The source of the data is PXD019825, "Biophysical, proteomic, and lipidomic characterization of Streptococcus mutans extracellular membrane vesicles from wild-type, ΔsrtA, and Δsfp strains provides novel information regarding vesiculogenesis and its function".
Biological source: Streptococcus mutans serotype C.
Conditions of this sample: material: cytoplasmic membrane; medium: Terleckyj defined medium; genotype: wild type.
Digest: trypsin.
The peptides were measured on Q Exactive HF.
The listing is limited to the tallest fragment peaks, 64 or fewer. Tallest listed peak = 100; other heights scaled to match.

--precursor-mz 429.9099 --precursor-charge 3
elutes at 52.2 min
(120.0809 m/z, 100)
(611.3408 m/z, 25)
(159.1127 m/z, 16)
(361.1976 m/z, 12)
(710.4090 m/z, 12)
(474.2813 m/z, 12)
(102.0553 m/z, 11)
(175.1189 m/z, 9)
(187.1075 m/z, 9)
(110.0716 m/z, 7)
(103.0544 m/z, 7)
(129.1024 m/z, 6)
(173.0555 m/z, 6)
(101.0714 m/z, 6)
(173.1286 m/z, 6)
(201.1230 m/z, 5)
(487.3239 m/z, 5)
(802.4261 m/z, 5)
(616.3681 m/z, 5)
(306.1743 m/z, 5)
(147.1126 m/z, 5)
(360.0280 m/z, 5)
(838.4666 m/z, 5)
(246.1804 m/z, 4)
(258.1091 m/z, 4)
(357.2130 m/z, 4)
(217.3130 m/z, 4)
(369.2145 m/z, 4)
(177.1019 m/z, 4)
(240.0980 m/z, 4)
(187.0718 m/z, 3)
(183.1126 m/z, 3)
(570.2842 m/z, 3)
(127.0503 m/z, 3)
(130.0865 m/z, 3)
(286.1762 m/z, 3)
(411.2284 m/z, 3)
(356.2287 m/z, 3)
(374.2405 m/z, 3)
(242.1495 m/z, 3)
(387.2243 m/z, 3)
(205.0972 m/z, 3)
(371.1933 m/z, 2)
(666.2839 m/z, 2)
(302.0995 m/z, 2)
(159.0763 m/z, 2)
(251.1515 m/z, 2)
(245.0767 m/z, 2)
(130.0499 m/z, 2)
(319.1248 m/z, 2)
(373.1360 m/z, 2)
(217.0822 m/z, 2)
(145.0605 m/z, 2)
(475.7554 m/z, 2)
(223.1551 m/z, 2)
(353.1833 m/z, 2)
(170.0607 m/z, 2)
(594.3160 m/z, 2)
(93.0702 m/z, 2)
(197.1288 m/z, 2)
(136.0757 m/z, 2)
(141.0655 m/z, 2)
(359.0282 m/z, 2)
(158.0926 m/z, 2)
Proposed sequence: SVVTVGEEIQVK (secure, 99%)
Elemental formula: C56H98N14O20 | Theoretical neutral mass: 1286.7082 Da | Intensity explained: 24% | Backbone bonds with an ion: 9 of 11 | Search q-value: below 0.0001 | Species: Streptococcus mutans | Order not shown by the fragments: S1-V2, G6-E7
Peak annotations: y1 at 147.1126, y2 at 246.1804, y3 at 374.2405, y4 at 487.3239, y5 at 616.3681, y7 at 802.4261, b2 at 187.1075, b3 at 286.1762, b4 at 387.2243, y1-H2O at 129.1024, y1-NH3 at 130.0865, y3-H2O at 356.2287, y3-NH3 at 357.2130, b4-H2O at 369.2145, a2 at 159.1127, Imm-Q at 101.0714, Imm-E at 102.0553
Likely interfering peptide: FGDEQVHIWR (3+), giving y1 at 175.1189, b2 at 205.0972, y2 at 361.1976, y3 at 474.2813, y4 at 611.3408, y5 at 710.4090, y6 at 838.4666